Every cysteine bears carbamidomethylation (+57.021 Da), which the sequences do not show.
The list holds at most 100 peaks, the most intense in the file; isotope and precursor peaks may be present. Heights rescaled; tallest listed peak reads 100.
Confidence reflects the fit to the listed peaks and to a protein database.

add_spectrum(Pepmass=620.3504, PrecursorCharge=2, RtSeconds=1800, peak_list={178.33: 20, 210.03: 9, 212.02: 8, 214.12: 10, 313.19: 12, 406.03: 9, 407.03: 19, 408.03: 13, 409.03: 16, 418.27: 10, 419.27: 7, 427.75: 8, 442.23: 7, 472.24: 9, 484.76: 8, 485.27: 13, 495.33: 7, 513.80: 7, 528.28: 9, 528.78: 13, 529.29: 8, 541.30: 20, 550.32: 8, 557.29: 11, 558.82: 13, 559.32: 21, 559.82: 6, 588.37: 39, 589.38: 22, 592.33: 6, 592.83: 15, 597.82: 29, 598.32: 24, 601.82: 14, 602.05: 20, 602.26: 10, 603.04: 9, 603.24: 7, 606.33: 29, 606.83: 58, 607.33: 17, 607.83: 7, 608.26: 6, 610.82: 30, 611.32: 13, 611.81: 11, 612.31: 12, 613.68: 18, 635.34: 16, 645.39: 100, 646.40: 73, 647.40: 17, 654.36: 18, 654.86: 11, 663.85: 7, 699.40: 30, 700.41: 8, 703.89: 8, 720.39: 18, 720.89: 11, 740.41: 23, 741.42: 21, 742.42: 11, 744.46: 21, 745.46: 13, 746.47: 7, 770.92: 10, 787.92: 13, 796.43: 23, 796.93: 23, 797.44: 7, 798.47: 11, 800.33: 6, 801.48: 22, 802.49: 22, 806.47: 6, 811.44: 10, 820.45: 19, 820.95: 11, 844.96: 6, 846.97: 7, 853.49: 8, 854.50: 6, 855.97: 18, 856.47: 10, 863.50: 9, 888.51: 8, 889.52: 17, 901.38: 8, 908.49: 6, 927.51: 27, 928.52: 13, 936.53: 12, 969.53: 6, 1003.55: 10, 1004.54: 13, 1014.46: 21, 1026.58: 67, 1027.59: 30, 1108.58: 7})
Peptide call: NVVEVPVADGIK [0.90]
Measured neutral mass: 1238.686 Da
Order not shown by the fragments: N1-V2, P6-K12
Ion assignments:
- 214.12: b(2)
- 313.19: b(3)
- 442.23: b(4)
- 513.80: y(10)²⁺
- 541.30: b(5)
- 699.40: y(7)
- 700.41: y(7) iso1
- 720.39: b(7)-NH3
- 798.47: y(8)
- 927.51: y(9)
- 928.52: y(9) iso1
- 1026.58: y(10)
- 1027.59: y(10) iso1

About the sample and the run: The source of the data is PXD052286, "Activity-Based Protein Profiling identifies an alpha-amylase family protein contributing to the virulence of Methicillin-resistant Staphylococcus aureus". Organism(s): Staphylococcus aureus. Proteolysis: trypsin. How were the spectra acquired? On LTQ Orbitrap, using CID.